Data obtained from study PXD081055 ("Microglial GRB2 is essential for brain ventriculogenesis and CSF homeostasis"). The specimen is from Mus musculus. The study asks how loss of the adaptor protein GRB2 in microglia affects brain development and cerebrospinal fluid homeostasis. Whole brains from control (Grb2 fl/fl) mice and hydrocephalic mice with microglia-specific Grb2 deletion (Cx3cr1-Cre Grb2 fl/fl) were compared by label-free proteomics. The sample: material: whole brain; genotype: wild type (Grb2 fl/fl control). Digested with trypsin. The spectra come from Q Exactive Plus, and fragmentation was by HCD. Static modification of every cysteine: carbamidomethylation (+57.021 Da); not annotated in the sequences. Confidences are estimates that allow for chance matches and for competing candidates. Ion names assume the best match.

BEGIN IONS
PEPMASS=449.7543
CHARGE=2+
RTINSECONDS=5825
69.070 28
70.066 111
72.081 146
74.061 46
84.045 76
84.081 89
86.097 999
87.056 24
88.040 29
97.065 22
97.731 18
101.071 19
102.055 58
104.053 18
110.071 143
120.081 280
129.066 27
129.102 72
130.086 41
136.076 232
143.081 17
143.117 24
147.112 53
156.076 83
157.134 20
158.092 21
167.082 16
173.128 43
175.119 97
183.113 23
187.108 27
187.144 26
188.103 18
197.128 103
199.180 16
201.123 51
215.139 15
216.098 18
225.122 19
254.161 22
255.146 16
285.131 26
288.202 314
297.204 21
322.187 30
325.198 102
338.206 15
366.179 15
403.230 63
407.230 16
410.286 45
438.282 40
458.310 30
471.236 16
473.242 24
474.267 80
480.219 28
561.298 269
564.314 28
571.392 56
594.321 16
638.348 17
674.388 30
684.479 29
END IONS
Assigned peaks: immonium L/I = 86.097, y2 = 288.202, y5 = 561.298, a2 = 197.128, y1 = 175.119, y4 = 474.267, a1 = 84.045, y3 = 403.230, int(LS) = 201.123, int(LS-CO) = 173.128, y6 = 674.388, immonium D = 88.040, int(LS-H2O) = 183.113, y1-NH3 = 158.092, b2 = 225.122, immonium Q = 101.071, b4-H2O = 407.230, b3 = 338.206
Candidate sequences:
  (pyro)-QILSADLR, probability 0.99
Modifications: cyclisation to pyroglutamate on the N-terminus | Elemental formula: C39H67N11O13 | Precursor error: +2.3 ppm | Matched intensity: 50% | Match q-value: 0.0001 | Protein match: Puromycin-sensitive aminopeptidase (Npepps, Q11011) | Location: 738-745 | Measured neutral mass: 897.494 Da